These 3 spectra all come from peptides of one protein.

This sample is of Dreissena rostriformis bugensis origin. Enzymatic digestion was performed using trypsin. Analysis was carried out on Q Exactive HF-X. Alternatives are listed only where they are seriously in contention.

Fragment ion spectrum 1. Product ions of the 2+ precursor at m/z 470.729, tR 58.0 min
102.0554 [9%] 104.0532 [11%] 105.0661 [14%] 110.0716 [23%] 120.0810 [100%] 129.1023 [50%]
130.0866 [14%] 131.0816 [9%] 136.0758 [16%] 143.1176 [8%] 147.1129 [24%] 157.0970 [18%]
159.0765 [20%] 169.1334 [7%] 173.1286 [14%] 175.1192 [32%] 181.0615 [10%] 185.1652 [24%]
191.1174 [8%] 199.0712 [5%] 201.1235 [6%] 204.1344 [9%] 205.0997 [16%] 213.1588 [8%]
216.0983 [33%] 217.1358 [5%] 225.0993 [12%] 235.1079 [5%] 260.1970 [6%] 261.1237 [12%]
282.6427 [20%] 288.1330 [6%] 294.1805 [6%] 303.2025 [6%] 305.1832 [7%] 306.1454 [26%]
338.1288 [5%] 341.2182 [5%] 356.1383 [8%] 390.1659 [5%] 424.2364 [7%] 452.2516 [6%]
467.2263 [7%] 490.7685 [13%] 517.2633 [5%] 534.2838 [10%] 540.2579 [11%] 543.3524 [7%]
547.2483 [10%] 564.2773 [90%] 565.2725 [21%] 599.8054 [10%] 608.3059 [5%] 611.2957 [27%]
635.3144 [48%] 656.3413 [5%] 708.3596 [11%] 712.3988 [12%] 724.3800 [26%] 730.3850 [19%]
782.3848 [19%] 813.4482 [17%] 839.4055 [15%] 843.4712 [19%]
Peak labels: y1 +R at 175.1192; y3 +YE at 467.2263; y4 +P at 564.2773; y4^2 at 282.6427; y5 +A at 635.3144; y6 +F at 782.3848; y7 +G at 839.4055; b2 +TG at 159.0765; b3 +F at 306.1454; y4-17 at 547.2483; b3-18 at 288.1330; a2 at 131.0816; int. PY at 261.1237; int. PYE at 390.1659; E immonium at 102.0554; F immonium at 120.0810; Y immonium at 136.0758
First choice: TGFAPYER (almost certain)

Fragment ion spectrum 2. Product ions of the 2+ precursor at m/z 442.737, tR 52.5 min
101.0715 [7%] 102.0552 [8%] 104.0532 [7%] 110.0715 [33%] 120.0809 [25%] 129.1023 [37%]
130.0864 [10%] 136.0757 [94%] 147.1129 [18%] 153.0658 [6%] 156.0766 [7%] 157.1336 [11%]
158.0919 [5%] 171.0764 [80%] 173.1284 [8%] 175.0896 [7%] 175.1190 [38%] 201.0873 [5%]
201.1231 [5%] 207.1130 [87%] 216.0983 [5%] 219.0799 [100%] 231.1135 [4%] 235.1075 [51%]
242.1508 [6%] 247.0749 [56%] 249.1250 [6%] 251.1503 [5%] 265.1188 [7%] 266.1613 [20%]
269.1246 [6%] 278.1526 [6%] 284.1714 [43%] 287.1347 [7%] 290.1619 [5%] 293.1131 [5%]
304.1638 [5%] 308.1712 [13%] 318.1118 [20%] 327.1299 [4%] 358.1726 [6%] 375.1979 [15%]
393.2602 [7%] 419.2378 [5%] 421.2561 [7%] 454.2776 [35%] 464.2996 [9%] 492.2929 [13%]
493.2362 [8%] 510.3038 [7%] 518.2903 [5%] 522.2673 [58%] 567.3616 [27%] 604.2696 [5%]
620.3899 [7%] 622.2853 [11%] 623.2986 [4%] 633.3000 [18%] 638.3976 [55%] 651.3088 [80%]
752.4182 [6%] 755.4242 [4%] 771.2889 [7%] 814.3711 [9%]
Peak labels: y1 +K at 147.1129; y2 +H at 284.1714; y4 +GL at 454.2776; y5 +I at 567.3616; y6 +A at 638.3976; b2 +DM at 247.0749; b3 +A at 318.1118; y1-18 at 129.1023; y1-17 at 130.0864; y2-18 at 266.1613; y7-17 at 752.4182; a2 at 219.0799; int. AIG at 242.1508; int. GLH at 308.1712; int. IGLH at 421.2561; M immonium at 104.0532; H immonium at 110.0715
First choice: DMAIGLHK (almost certain)

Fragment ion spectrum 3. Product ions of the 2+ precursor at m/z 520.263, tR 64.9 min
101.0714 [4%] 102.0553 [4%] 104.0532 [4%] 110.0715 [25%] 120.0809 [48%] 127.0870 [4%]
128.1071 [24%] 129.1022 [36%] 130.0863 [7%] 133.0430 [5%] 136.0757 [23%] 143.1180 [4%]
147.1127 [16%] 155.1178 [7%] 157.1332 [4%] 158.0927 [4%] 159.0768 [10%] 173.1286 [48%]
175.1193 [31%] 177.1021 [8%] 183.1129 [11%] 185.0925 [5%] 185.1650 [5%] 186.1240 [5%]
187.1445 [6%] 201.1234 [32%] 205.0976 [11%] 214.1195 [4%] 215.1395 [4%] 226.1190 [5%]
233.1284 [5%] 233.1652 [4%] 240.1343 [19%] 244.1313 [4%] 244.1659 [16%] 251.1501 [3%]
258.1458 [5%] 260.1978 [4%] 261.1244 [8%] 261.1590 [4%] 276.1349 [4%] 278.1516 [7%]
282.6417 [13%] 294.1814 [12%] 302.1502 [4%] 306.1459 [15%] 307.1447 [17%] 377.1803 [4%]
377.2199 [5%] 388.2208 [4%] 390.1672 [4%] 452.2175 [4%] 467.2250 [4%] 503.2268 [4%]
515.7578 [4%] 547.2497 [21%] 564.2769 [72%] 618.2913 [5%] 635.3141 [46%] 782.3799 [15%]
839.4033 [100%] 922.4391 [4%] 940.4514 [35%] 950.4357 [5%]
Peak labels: y1 +R at 175.1193; y3 +YE at 467.2250; y4 +P at 564.2769; y4^2 at 282.6417; y5 +A at 635.3141; y6 +F at 782.3799; y7 +G at 839.4033; y8 +T at 940.4514; b2 +VT at 201.1234; b3 +G at 258.1458; y1-17 at 158.0927; y4-17 at 547.2497; y5-17 at 618.2913; y8-18 at 922.4391; b2-18 at 183.1129; b3-18 at 240.1343; a2 at 173.1286; int. TG at 159.0768; int. GF-28 at 177.1021; int. GF at 205.0976; int. PY-28 at 233.1284; int. PY at 261.1244; int. GFA at 276.1349; int. TGF at 306.1459; int. TGFA at 377.1803; int. PYE at 390.1672; E immonium at 102.0553; F immonium at 120.0809; Y immonium at 136.0757
First choice: VTGFAPYER (almost certain)

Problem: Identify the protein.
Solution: Large ribosomal subunit protein eL36 (DPMN_048300, A0A9D4DAZ4, Dreissena polymorpha).

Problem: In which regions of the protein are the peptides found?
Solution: DMAIGLHK (7-14), VTGFAPYER (50-58), TGFAPYER (51-58).

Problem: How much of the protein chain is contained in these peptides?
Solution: 17 of 108 residues; coverage 16%.